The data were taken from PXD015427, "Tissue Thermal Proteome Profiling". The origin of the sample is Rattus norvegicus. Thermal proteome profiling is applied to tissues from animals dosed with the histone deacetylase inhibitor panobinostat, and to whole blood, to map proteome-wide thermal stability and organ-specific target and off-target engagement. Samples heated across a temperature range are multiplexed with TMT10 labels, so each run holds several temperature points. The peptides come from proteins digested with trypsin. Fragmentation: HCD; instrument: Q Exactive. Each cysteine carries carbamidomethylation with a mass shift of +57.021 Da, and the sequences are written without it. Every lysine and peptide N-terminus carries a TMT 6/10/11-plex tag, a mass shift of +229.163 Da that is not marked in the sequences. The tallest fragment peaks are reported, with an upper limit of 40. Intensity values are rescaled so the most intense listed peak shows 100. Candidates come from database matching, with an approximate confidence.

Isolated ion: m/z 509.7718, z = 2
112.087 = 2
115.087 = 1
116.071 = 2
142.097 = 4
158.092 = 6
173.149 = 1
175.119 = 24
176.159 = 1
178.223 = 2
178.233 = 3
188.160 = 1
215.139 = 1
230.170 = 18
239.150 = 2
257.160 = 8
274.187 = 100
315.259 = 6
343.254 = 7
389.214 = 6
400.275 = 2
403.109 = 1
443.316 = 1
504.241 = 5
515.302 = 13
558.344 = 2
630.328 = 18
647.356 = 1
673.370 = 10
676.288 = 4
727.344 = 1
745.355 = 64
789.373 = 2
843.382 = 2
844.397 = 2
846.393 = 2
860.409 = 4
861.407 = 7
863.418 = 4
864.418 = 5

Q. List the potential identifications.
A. LGDDDVR
Posterior probability: 99%
Close rivals: nothing close

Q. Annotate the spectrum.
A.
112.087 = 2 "immonium R-NH3"
115.087 = 1 "?"
116.071 = 2 "?"
142.097 = 4 "?"
158.092 = 6 "y1-NH3"
173.149 = 1 "?"
175.119 = 24 "y1"
176.159 = 1 "?"
178.223 = 2 "?"
178.233 = 3 "?"
188.160 = 1 "?"
215.139 = 1 "?"
230.170 = 18 "tag ion"
239.150 = 2 "?"
257.160 = 8 "y2-NH3"
274.187 = 100 "y2"
315.259 = 6 "a1"
343.254 = 7 "b1"
389.214 = 6 "y3"
400.275 = 2 "b2"
403.109 = 1 "GDDD internal"
443.316 = 1 "?"
504.241 = 5 "y4"
515.302 = 13 "b3"
558.344 = 2 "?"
630.328 = 18 "b4"
647.356 = 1 "?"
673.370 = 10 "?"
676.288 = 4 "y6"
727.344 = 1 "b5-H2O"
745.355 = 64 "b5"
789.373 = 2 "?"
843.382 = 2 "?"
844.397 = 2 "?"
846.393 = 2 "?"
860.409 = 4 "?"
861.407 = 7 "?"
863.418 = 4 "?"
864.418 = 5 "?"

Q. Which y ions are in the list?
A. y1, y2, y3, y4 and y6.